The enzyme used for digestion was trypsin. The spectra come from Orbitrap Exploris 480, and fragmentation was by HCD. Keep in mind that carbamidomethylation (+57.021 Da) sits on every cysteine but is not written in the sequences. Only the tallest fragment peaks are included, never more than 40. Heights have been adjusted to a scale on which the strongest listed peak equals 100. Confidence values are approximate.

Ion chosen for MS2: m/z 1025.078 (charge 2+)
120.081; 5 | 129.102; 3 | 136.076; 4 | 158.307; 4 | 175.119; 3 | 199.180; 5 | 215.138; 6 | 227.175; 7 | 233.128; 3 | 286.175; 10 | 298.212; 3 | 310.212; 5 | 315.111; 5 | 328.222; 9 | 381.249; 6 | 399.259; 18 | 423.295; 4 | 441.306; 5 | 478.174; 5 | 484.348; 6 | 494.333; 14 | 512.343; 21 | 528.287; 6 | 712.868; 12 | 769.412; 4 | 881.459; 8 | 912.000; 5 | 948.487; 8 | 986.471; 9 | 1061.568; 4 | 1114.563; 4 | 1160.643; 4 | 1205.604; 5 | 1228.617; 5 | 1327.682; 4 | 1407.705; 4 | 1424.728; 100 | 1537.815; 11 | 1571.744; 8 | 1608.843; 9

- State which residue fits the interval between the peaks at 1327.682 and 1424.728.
  Difference 97.046, in line with proline (P) (residue mass 97.053).

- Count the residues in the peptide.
  18 residues in total.

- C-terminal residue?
  Phenylalanine [F].

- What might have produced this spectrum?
  LITLAIPVNKPGRFESFF, probability 99%

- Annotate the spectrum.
  120.081 [Imm-F], 199.180 [a2], 215.138 [int IT], 227.175 [b2], 286.175 [int TLA], 298.212 [int LAI], 310.212 [b3-H2O], 328.222 [b3], 381.249 [int AIPV], 399.259 [int ITLA], 423.295 [b4-H2O], 441.306 [b4], 484.348 [a5], 494.333 [b5-H2O], 512.343 [b5], 712.868 [y12 2+], 769.412 [y13 2+], 912.000 [y16 2+], 986.471 [y8], 1114.563 [y9], 1228.617 [y10], 1327.682 [y11], 1407.705 [y12-NH3], 1424.728 [y12], 1537.815 [y13], 1608.843 [y14]

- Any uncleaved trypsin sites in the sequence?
  1, after R13.

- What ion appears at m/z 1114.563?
  What appears at m/z 1114.563 is y9, namely the last 9 residues (KPGRFESFF), charge 1+.

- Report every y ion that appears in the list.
  y8, y9, y10, y11, y12, y13, y14 and y16.